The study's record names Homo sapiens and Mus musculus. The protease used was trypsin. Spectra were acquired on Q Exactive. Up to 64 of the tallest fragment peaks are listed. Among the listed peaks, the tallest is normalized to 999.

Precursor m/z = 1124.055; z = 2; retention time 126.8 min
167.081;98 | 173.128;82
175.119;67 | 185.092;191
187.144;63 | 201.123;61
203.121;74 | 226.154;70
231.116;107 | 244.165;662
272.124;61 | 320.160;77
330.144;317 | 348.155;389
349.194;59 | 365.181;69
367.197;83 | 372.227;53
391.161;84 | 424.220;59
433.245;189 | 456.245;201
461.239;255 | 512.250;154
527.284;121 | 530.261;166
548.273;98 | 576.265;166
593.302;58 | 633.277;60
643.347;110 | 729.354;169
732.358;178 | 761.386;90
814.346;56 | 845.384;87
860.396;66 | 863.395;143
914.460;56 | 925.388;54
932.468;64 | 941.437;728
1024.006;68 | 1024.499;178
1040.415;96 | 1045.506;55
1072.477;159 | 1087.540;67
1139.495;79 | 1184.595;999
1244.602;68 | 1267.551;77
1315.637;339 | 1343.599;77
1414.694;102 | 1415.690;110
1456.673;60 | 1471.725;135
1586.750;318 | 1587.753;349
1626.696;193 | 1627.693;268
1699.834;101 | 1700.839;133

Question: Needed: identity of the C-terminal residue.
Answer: Lysine (K)

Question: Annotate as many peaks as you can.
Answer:
ion	m/z
a2	173.128
b2	201.123
y2-H2O	226.154
y2	244.165
N[Deamidated]GV internal	272.124
PSY-H2O internal	330.144
PSY internal	348.155
b4-H2O	367.197
PPTQ internal	424.220
y4	456.245
LPSY internal	461.239
y5	527.284
b5-H2O	530.261
b5	548.273
PSYLN[Deamidated] internal	576.265
b6-H2O	643.347
y7	761.386
b9-H2O	914.460
b9	932.468
b10-H2O	1045.506
y10	1087.540
y11	1184.595
y12	1315.637
y13	1414.694
y13 13C	1415.690
y14	1471.725
y15	1586.750
y15 13C	1587.753
y16	1699.834
y16 13C	1700.839

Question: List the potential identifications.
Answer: SLPSYLN[Deamidated]GVMPPTQSFAPDPK (high)

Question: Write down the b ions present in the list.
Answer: b2, b5 and b9.

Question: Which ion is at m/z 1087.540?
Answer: The m/z 1087.540 peak is y10, meaning the last 10 residues (PTQSFAPDPK), charge 1+.

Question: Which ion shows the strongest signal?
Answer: m/z 1184.595 is identified as y11, representing the last 11 residues (PPTQSFAPDPK), charge 1+.

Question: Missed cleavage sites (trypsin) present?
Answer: Zero.